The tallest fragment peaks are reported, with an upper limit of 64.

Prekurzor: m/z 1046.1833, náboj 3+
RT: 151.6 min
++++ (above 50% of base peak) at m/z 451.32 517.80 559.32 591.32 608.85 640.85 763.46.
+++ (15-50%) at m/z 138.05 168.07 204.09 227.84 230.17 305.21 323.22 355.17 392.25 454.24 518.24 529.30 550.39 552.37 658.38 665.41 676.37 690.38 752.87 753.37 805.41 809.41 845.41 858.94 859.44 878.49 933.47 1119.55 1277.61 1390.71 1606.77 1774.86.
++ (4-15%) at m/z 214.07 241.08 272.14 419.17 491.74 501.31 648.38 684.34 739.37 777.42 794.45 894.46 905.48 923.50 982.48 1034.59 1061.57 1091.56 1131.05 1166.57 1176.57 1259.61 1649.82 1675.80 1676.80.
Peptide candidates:
#1 [TMTpro]-SHFEQWGTLTDC[Trioxidation]VVM[Oxidation]RDPNTK[TMTpro] (confidence 90%)
Molecular formula: C122[13C]14H212N32[15N]4O44S2
Calculated monoisotopic mass: 3135.5251 Da
Explained intensity: 66%
Bond coverage: 18 of 20
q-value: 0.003
Measured neutral mass: 3135.528 Da
Annotated peaks:
451.32	y(1)
552.37	y(2)
763.46	y(4)
878.49	y(5)
1034.59	y(6)
517.80	y(6)++
591.32	y(7)++
640.85	y(8)++
690.38	y(9)++
392.25	b(1)
529.30	b(2)
676.37	b(3)
805.41	b(4)
933.47	b(5)
1119.55	b(6)
1176.57	b(7)
1277.61	b(8)
1390.71	b(9)
1606.77	b(11)
559.32	y(7)-CH4SO++
608.85	y(8)-CH4SO++
658.38	y(9)-CH4SO++
1259.61	b(8)-H2O
501.31	a(2)
648.38	a(3)
777.42	a(4)
905.48	a(5)
1091.56	a(6)
272.14	int. RD
419.17	int. M[Oxidation]RD
518.24	int. VM[Oxidation]RD
305.21	cleaved tag

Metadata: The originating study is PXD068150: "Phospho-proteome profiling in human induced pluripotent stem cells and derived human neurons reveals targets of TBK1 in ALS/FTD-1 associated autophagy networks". Species sampled: Homo sapiens. The study identifies TBK1 phosphorylation targets linked to ALS/FTD by comparing isogenic induced pluripotent stem cell lines with different TBK1 genotypes, both as proliferating stem cells and as induced excitatory neurons. Samples were multiplexed with TMTpro 18-plex labels and analysed by phosphoproteomics normalised to protein abundance. Conditions of this sample: method: TMTpro 18-plex, Orbitrap HCD MS2. The proteins had been digested by trypsin. The method of fragmentation was HCD.